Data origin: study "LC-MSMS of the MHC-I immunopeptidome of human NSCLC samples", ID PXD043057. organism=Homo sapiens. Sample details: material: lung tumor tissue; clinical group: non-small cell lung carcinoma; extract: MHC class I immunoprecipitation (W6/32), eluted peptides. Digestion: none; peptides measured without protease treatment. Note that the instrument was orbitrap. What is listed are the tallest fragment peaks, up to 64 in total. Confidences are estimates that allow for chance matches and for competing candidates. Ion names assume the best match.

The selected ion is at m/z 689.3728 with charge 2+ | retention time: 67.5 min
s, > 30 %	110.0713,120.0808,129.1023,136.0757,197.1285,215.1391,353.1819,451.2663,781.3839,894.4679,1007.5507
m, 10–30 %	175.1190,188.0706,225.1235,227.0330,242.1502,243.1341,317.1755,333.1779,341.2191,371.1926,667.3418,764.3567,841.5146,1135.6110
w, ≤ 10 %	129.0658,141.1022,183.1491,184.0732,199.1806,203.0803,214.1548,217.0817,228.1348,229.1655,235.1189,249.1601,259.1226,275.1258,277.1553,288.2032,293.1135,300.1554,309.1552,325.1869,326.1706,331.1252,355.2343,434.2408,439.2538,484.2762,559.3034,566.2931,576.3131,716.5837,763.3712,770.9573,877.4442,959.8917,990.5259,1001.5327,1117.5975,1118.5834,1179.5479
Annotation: y1 (175.1190) | y2 (288.2032) | y3 (451.2663) | y4 (566.2931) | y5 (667.3418) | y6 (781.3839) | y7 (894.4679) | y8 (1007.5507) | y9 (1135.6110) | b2 (243.1341) | b3 (371.1926) | b4 (484.2762) | y3-NH3 (434.2408) | y6-H2O (763.3712) | y6-NH3 (764.3567) | y7-NH3 (877.4442) | y8-NH3 (990.5259) | y9-H2O (1117.5975) | y9-NH3 (1118.5834) | y9-H2O 2+ (559.3034) | b2-H2O (225.1235) | b3-H2O (353.1819) | a2 (215.1391) | internal LQ-CO (214.1548) | internal TD (217.0817) | internal LN (228.1348) | internal LQ (242.1502) | internal YL-CO (249.1601) | internal YL (277.1553) | internal NTD (331.1252) | internal LLN (341.2191) | internal LQL (355.2343) | imm Y (136.0757)
Possible peptides:
1. ELQLLNTDYLR [0.99]
Calculated monoisotopic mass: 1376.7300 Da | Backbone bonds with an ion: 9 of 10 | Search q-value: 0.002 | From protein: Pericentriolar material 1 protein (PCM1, Q15154) | Protein positions: 1409-1419 | Species: Homo sapiens | Observed mass: 1376.731 Da | Order not fixed by the main ion series: E1-L2